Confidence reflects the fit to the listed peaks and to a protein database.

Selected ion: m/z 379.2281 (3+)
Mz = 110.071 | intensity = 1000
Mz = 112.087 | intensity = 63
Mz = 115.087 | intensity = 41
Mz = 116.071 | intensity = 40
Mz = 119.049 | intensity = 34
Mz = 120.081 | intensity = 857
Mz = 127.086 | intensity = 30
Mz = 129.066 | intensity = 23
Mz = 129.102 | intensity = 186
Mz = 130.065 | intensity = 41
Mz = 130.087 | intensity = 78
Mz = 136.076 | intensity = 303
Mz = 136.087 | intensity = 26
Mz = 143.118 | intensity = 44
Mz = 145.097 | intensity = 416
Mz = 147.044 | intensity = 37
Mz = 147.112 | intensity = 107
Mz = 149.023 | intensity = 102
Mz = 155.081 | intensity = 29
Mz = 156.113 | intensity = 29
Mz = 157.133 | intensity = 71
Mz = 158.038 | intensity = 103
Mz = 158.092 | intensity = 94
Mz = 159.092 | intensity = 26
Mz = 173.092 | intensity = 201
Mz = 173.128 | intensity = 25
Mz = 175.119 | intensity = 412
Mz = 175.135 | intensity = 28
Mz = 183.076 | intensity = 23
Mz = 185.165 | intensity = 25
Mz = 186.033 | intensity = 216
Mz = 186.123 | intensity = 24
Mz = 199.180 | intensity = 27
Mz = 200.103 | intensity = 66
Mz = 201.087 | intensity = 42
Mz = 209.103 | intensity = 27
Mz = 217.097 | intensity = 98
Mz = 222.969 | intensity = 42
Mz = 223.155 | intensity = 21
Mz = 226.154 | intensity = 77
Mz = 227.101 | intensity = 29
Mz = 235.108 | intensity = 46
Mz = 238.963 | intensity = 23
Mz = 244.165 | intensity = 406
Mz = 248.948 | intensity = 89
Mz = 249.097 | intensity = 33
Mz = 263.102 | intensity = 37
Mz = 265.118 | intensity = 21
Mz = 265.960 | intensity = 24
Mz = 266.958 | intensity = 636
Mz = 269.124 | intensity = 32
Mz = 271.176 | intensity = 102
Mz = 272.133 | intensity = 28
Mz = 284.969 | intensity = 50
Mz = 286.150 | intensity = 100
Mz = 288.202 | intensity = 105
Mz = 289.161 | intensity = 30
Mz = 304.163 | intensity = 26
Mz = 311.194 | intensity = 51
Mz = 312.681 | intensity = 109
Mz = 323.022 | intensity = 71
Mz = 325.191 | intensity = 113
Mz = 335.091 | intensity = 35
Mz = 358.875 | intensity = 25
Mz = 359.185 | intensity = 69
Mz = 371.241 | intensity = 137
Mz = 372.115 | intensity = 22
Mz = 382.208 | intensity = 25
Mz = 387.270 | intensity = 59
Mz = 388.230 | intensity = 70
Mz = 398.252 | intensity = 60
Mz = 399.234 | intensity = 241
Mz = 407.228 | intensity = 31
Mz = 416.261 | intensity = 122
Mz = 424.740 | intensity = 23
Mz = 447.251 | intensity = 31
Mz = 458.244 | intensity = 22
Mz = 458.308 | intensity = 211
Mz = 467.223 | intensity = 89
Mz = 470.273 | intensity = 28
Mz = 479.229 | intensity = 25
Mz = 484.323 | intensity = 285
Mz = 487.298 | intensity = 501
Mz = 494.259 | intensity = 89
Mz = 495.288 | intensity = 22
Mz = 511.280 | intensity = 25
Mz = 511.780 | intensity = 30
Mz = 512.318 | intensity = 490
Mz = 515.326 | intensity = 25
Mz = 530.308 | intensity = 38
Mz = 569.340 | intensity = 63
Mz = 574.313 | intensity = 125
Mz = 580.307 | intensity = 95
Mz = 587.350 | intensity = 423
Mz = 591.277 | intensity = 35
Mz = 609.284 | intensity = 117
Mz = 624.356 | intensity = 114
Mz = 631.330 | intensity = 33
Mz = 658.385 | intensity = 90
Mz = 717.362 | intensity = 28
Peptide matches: {"REILHAQLR": 0.99}
Molecular formula: C49H86N18O13 | Calculated monoisotopic mass: 1134.6622 Da | Error: +0.3 ppm | Explained intensity: 37% | Precursor neutral mass: 1134.662 Da | Residues the ladder does not order: R1-E2
Identified fragments:
110.07 → imm. H
112.09 → imm. R-17
158.09 → y1-17
175.12 → y1
269.12 → b2-17
271.18 → y2-17
286.15 → b2
288.20 → y2
312.68 → y5^2+
325.19 → b5^2+
371.24 → a3
382.21 → b3-17
398.25 → y3-18
399.23 → b3
416.26 → y3
424.74 → b7^2+
470.27 → y4-17
484.32 → a4
487.30 → y4
495.29 → b4-17
512.32 → b4
624.36 → y5

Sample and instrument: The digestion used trypsin. Fragmentation: HCD; instrument: Q Exactive.